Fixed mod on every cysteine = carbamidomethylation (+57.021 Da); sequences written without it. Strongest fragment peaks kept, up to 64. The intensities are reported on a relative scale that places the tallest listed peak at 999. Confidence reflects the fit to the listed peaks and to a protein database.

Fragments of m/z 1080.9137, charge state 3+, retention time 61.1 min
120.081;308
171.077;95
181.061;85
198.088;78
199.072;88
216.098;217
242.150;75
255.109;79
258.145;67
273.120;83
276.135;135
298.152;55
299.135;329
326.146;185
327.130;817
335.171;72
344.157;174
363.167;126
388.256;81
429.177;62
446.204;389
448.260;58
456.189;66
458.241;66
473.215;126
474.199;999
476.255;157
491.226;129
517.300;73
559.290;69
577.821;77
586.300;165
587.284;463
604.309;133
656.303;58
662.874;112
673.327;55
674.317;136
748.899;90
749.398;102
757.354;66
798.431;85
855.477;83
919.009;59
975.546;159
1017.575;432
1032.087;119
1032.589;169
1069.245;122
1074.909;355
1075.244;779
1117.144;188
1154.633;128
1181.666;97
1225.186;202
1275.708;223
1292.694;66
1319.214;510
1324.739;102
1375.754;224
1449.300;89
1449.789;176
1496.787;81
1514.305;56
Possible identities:
1. QSGAFLSTSEGLILQLVGDAVHPQFKEIQK [0.99]
Mods: none | Theoretical neutral mass: 3239.7190 Da | Error: +0.1 ppm | Explained intensity: 81% | Backbone bonds with an ion: 19 of 29 | From protein: Isochorismatase domain-containing protein 2 (ISOC2, Q96AB3) | Protein's organism: Homo sapiens | Order not shown by the fragments: Q1-S2, G11-L12, Q15-L16, G18-D19, A20-V21, P23-K26, I28-K30
Labelled peaks:
- imm(F), 120.081
- b2-H2O, 198.088
- b2-NH3, 199.072
- b2, 216.098
- internal-LQ, 242.150
- b3-H2O, 255.109
- y2-NH3, 258.145
- b3, 273.120
- internal-QF, 276.135
- b4-H2O, 326.146
- b4-NH3, 327.130
- b4, 344.157
- internal-SGAF, 363.167
- y3, 388.256
- b5-H2O, 473.215
- b5-NH3, 474.199
- b5, 491.226
- y4, 517.300
- y9(2+), 577.821
- b6-H2O, 586.300
- b6-NH3, 587.284
- b6, 604.309
- y11(2+), 662.874
- b7-H2O, 673.327
- b7-NH3, 674.317
- y13(2+), 748.899
- y13(2+) M+1, 749.398
- y14(2+), 798.431
- y16(2+), 919.009
- y17(2+), 975.546
- y8, 1017.575
- y18(2+), 1032.087
- y18(2+) M+1, 1032.589
- precursor-H2O(3+), 1074.909
- precursor-NH3(3+), 1075.244
- y20(2+), 1117.144
- y9, 1154.633
- y21(2+), 1181.666
- y22(2+), 1225.186
- y23(2+), 1275.708
- y24(2+), 1319.214
- y11, 1324.739
- y25(2+), 1375.754
- y26(2+), 1449.300
- y13, 1496.787

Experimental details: Sample origin: Homo sapiens. Peptides were produced with trypsin as the protease. Acquired with HCD fragmentation.